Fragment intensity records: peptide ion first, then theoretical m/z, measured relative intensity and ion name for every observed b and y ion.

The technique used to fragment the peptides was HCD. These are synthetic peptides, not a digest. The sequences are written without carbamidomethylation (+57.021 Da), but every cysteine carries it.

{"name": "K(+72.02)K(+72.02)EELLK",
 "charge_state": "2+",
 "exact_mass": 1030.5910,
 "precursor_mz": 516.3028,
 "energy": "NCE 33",
 "mz": [147.113, 260.197, 330.166, 373.281, 401.239, 416.245, 443.250, 502.324, 530.282, 631.366, 659.325, 772.409, 831.482, 885.493],
 "i": [10000, 5352, 1573, 2247, 5771, 252, 266, 1797, 3674, 9072, 6870, 3975, 8047, 559],
 "assignment": ["y1", "y2", "b4 2+", "y3", "b2", "y6 2+", "b6 2+", "y4", "b3", "y5", "b4", "b5", "y6", "b6"]}

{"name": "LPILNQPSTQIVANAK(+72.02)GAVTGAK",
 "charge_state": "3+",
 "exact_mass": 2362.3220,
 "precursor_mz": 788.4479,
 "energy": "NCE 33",
 "mz": [147.113, 211.144, 218.150, 275.171, 324.228, 376.219, 437.312, 475.287, 530.293, 546.325, 551.355, 603.346, 679.414, 803.462, 863.499, 874.499, 964.546, 988.542, 1059.579, 1092.605, 1158.648, 1205.689, 1271.732, 1304.757, 1560.874],
 "i": [1208, 925, 357, 1248, 1169, 3179, 544, 1505, 291, 1211, 1084, 10000, 6055, 5342, 1428, 3718, 778, 6328, 7852, 7524, 3442, 3000, 648, 723, 377],
 "assignment": ["y1", "b2", "y2", "y3", "b3", "y4", "b4", "y5", "y11 2+", "y6", "b5", "y7", "b6", "y8", "b8", "y9", "b9", "y10", "y11", "b10", "y12", "b11", "y13", "b12", "b15"]}

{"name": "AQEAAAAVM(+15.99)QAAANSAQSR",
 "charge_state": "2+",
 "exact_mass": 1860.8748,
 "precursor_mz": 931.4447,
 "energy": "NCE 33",
 "mz": [175.119, 200.103, 262.151, 329.146, 400.183, 461.247, 471.220, 542.257, 548.279, 613.294, 662.322, 733.359, 804.396, 875.433, 987.456, 1003.492, 1150.527, 1249.595, 1320.632, 1391.670, 1462.707, 1533.744],
 "i": [6812, 8691, 1844, 7764, 3826, 1492, 4497, 3447, 2263, 2385, 6401, 7456, 10000, 9834, 1738, 8384, 9312, 8174, 7686, 6348, 2847, 1967],
 "assignment": ["y1", "b2", "y2", "b3", "b4", "y4", "b5", "b6", "y5", "b7", "y6", "y7", "y8", "y9", "b10", "y10", "y11", "y12", "y13", "y14", "y15", "y16"]}

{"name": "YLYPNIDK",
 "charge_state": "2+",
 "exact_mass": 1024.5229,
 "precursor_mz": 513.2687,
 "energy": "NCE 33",
 "mz": [147.113, 262.140, 277.155, 293.663, 375.195, 375.224, 440.218, 489.267, 586.320, 749.383, 862.467],
 "i": [630, 1036, 4343, 561, 443, 1427, 2238, 1440, 10000, 9473, 1360],
 "assignment": ["y1", "y2", "b2", "y5 2+", "y6 2+", "y3", "b3", "y4", "y5", "y6", "y7"]}

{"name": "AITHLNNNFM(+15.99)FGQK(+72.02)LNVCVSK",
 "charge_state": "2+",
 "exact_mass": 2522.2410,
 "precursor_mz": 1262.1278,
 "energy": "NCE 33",
 "mz": [234.145, 333.213, 423.235, 536.319, 650.362, 1025.516, 1172.552, 1504.700],
 "i": [5508, 7832, 10000, 5337, 4480, 6904, 4031, 4788],
 "assignment": ["y2", "y3", "b4", "b5", "b6", "b9", "b10", "b13"]}

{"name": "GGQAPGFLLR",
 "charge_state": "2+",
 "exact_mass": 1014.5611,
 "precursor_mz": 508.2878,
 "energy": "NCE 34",
 "mz": [115.050, 175.119, 243.109, 288.203, 314.146, 351.719, 387.237, 401.287, 548.355, 605.377, 702.430, 773.467],
 "i": [758, 1631, 3430, 262, 735, 1168, 357, 299, 327, 1116, 10000, 2146],
 "assignment": ["b2", "y1", "b3", "y2", "b4", "y6 2+", "y7 2+", "y3", "y4", "y5", "y6", "y7"]}

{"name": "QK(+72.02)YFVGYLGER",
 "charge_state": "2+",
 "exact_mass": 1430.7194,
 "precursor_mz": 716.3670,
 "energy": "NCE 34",
 "mz": [175.119, 304.162, 329.182, 361.183, 398.205, 474.267, 492.245, 637.330, 639.314, 694.352, 793.420, 940.489, 1103.552, 1303.668],
 "i": [2300, 380, 2245, 944, 108, 994, 721, 997, 169, 8599, 4802, 5669, 10000, 639],
 "assignment": ["y1", "y2", "b2", "y3", "b6 2+", "y4", "b3", "y5", "b4", "y6", "y7", "y8", "y9", "y10"]}

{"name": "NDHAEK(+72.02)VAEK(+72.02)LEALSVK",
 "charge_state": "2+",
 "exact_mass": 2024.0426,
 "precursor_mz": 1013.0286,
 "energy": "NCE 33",
 "mz": [147.113, 246.181, 333.213, 367.136, 438.173, 446.297, 517.334, 567.216, 633.802, 646.377, 690.344, 754.865, 759.461, 767.332, 790.384, 866.400, 898.494, 937.437, 956.007, 959.577, 1066.480, 1088.620, 1159.657, 1258.725, 1266.596, 1379.680, 1458.841, 1508.723, 1579.760, 1587.884, 1658.921, 1779.876],
 "i": [3921, 2238, 6909, 10000, 7334, 3340, 4988, 6880, 3909, 3220, 1245, 1737, 2142, 8042, 654, 8169, 3970, 4336, 463, 2462, 4429, 2260, 8813, 5371, 4541, 1978, 3381, 1968, 1434, 4453, 2834, 333],
 "assignment": ["y1", "y2", "y3", "b3", "b4", "y4", "y5", "b5", "b10 2+", "y6", "b11 2+", "b12 2+", "y7", "b6", "b13 2+", "b7", "y15 2+", "b8", "y16 2+", "y8", "b9", "y9", "y10", "y11", "b10", "b11", "y12", "b12", "b13", "y13", "y14", "b15"]}

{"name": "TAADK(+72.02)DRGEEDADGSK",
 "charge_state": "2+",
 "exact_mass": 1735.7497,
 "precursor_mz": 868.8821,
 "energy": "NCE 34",
 "mz": [147.113, 173.092, 234.145, 291.166, 477.230, 689.808, 1260.534, 1446.598, 1503.619],
 "i": [3450, 2812, 2615, 10000, 6177, 2869, 2961, 5161, 2625],
 "assignment": ["y1", "b2", "y2", "y3", "y5", "y12 2+", "b11", "b13", "b14"]}

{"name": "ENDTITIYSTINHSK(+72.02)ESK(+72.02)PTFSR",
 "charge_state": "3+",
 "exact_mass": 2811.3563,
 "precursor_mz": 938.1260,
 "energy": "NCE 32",
 "mz": [175.119, 244.093, 262.151, 304.164, 359.120, 409.219, 460.167, 510.267, 512.259, 573.251, 607.320, 781.384, 787.383, 795.376, 807.436, 837.926, 888.450, 894.468, 895.434, 950.447, 959.955, 1013.497, 1023.511, 1070.039, 1120.563, 1177.105, 1202.579, 1223.627, 1285.143, 1310.659, 1447.718, 1502.712, 1561.760, 1674.845],
 "i": [6226, 4119, 1571, 726, 883, 910, 1091, 756, 138, 1637, 4302, 1154, 620, 10000, 108, 7441, 305, 2206, 2944, 64, 322, 5239, 1696, 977, 9658, 555, 1371, 567, 481, 2184, 685, 191, 1031, 607],
 "assignment": ["y1", "b2", "y2", "y5 2+", "b3", "y3", "b4", "y4", "y8 2+", "b5", "y5", "y12 2+", "b7", "b14 2+", "y6", "y13 2+", "y14 2+", "y7", "b15 2+", "b8", "b16 2+", "y16 2+", "y8", "y17 2+", "y18 2+", "y19 2+", "b20 2+", "y9", "y21 2+", "y10", "y11", "b13", "y12", "y13"]}

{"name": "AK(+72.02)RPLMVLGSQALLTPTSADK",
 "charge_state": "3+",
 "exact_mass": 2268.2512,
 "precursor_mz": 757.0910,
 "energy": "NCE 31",
 "mz": [147.113, 262.140, 263.161, 272.160, 309.658, 360.182, 385.223, 420.209, 428.262, 434.757, 491.299, 519.810, 521.257, 525.314, 563.326, 616.330, 618.309, 627.355, 638.398, 662.874, 719.357, 719.416, 769.439, 775.958, 832.441, 868.507, 945.525, 981.591, 999.556, 1016.562, 1038.613, 1125.645, 1144.621, 1231.653, 1253.703, 1288.674, 1324.741],
 "i": [2908, 669, 126, 1780, 398, 245, 1581, 2830, 3232, 3623, 2174, 1707, 565, 448, 2913, 155, 10000, 1855, 988, 3914, 8125, 400, 3560, 439, 8438, 7129, 6221, 4666, 236, 3704, 1899, 2083, 721, 155, 1138, 659, 909],
 "assignment": ["y1", "y2", "b4 2+", "b2", "y6 2+", "y7 2+", "b6 2+", "y4", "b3", "b7 2+", "b8 2+", "b9 2+", "y5", "b4", "b10 2+", "y12 2+", "y6", "b11 2+", "b5", "b12 2+", "y7", "b13 2+", "b6", "b14 2+", "y8", "b7", "y9", "b8", "y19 2+", "y10", "b9", "b10", "y11", "y12", "b11", "y13", "b12"]}